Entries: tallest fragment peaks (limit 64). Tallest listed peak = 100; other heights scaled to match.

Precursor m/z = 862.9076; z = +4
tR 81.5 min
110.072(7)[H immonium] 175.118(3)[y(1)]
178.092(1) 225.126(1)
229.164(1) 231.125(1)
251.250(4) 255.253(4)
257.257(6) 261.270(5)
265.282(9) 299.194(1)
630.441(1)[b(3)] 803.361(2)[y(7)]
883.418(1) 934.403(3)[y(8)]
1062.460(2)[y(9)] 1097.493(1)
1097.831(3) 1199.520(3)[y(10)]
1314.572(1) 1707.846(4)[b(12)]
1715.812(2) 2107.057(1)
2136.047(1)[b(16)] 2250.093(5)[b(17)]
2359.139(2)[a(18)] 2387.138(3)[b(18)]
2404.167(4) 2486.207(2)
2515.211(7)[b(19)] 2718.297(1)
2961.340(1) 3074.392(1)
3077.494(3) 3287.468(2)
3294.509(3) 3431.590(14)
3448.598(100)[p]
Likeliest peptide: [TMTpro]-LLVSMC[Carbamidomethyl]QGNRDENQSVNHQMAQDDAQR, 90%
Formula: C131[13C]7H227N45[15N]2O50S3 | Calculated monoisotopic mass: 3447.6003 Da | Mass error: +0.3 ppm | Matched intensity: 66% | From protein: Annexin (Anxa7, A0A8C2M2V3) | Neutral mass: 3447.601 Da | Order taken from the database: L1-V3, S4-E12, N13-V16, A21-Q26

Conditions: Material from Cricetulus griseus was analysed. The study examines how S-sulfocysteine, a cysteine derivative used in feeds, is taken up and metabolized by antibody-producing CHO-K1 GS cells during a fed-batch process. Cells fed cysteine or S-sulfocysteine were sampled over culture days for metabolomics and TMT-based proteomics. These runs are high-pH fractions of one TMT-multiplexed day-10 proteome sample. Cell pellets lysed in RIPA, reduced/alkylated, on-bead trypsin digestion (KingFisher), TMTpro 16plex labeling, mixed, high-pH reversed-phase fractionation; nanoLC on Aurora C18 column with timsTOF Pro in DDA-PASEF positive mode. Conditions of this sample: run type: fraction series; strain: CHO-K1 GS; material: cells; extract: tryptic peptides, high pH reversed-phase fraction; fraction: fraction 3. The peptides result from digestion with trypsin. Instrument of acquisition: timsTOF Pro.